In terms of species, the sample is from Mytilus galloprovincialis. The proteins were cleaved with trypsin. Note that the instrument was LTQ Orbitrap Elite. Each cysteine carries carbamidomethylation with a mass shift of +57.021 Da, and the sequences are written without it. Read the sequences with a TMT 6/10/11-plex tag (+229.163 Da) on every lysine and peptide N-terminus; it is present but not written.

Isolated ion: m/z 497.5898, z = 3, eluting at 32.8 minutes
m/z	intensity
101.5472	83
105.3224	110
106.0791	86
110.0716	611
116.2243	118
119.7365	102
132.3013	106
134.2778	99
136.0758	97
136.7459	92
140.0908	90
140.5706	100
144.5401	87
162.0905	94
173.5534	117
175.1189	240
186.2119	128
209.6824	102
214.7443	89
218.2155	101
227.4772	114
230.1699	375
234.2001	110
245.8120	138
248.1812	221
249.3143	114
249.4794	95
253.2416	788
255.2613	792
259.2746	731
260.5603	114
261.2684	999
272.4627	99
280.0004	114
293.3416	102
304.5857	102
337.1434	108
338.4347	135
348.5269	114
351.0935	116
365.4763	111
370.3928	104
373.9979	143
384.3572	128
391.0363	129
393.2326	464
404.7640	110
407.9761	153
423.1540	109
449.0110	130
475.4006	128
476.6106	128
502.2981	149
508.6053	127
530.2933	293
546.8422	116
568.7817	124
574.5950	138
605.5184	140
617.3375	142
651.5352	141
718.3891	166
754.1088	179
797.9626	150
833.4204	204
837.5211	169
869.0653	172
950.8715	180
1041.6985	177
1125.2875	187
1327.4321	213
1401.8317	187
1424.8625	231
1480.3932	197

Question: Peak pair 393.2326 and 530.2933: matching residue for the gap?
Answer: A residue mass of 137.0589, that of histidine (H), matches the observed gap of 137.0607.

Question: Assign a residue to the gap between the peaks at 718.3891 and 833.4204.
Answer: Taking the difference yields 115.0313, in agreement with aspartate (D), residue mass 115.0269.

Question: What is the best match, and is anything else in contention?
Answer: YHQDTSIQNR
Match confidence: high

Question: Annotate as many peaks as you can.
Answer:
m/z 110.07: H immonium
m/z 393.23: b1
m/z 230.17: cleaved tag
m/z 530.29: b2
m/z 175.12: y1
m/z 833.42: y7
m/z 718.39: y6
m/z 502.30: a2
m/z 617.34: y5
m/z 136.08: Y immonium

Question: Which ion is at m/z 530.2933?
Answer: The m/z 530.2933 peak is b2, meaning the first 2 residues (YH), charge 1+.

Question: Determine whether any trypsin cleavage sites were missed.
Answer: None present.

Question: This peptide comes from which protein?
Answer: VWFA domain-containing protein (MGAL_10B018317, A0A8B6DFP5), residues 71 to 80.